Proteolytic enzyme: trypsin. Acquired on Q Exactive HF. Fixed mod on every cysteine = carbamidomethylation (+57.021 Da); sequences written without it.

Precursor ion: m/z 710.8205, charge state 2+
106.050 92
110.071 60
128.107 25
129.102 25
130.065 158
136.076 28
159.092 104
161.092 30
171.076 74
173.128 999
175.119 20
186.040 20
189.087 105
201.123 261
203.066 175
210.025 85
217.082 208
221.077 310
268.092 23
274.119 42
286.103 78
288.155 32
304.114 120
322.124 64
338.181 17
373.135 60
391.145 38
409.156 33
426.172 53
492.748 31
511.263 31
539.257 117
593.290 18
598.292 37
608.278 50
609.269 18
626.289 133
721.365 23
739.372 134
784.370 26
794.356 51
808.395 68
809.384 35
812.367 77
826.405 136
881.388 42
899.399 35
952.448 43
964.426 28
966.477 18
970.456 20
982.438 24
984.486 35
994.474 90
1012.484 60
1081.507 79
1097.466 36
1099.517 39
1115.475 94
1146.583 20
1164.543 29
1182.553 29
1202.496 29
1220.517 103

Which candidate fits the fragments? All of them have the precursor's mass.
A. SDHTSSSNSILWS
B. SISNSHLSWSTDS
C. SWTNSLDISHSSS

Answer B: SISNSHLSWSTDS.

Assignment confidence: 99%
Assigned peaks: y1 = 106.050, immonium H = 110.071, immonium W = 159.092, int(ST-28) = 161.092, int(ST-18) = 171.076, a2 = 173.128, int(ST) = 189.087, b2 = 201.123, y2-18 = 203.066, int(TD) = 217.082, y2 = 221.077, int(SW) = 274.119, b3 = 288.155, y3-18 = 304.114, y3 = 322.124, int(SHL) = 338.181, y4-18 = 391.145, y4 = 409.156, int(SNSH) = 426.172, a6 = 598.292, b6-18 = 608.278, b6-17 = 609.269, b6 = 626.289, b7-18 = 721.365, b7 = 739.372, b8-18 = 808.395, b8-17 = 809.384, b8 = 826.405, a9 = 984.486, b9-18 = 994.474, b9 = 1012.484, b10-18 = 1081.507, b10 = 1099.517, y10-18 = 1115.475, b11-18 = 1182.553, y11-18 = 1202.496, y11 = 1220.517